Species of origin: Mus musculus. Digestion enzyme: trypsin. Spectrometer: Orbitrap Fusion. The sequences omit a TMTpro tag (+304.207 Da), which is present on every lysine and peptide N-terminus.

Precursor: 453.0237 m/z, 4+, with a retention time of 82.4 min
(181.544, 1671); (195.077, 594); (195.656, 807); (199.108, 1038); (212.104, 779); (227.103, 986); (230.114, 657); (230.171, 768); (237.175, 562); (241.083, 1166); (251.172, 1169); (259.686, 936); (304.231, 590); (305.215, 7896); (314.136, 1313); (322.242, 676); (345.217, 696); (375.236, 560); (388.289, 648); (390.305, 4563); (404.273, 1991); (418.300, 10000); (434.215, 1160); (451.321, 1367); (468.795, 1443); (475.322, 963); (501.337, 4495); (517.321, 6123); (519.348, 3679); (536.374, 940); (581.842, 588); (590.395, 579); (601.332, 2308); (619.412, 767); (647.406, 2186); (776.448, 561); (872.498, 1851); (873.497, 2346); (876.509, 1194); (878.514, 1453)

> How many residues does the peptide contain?
10 residues long.

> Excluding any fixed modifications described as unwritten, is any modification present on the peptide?
Modifications to report: none.

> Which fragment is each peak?
- 199.11: int(EP-28)
- 212.10: int(TQ-18)
- 227.10: int(EP)
- 230.11: int(TQ)
- 305.22: whole tag
- 314.14: int(PES)
- 345.22: y6^3
- 390.31: a1
- 404.27: y4^2
- 418.30: b1
- 451.32: y1
- 468.80: y5^2
- 501.34: b2-18
- 517.32: y6^2
- 519.35: b2
- 581.84: y7^2
- 590.40: y2-17
- 619.41: a3
- 647.41: b3
- 776.45: b4
- 873.50: b5

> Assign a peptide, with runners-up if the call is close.
LTQEPESIRK (confidence 99%)

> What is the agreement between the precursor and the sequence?
The m/z calculates to 453.0236, so the error is +0.2 ppm.

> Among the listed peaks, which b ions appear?
b1, b2, b3, b4 and b5.

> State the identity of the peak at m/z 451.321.
The ion y1 gives the peak at m/z 451.321; it corresponds to the last residue (K), charge 1+.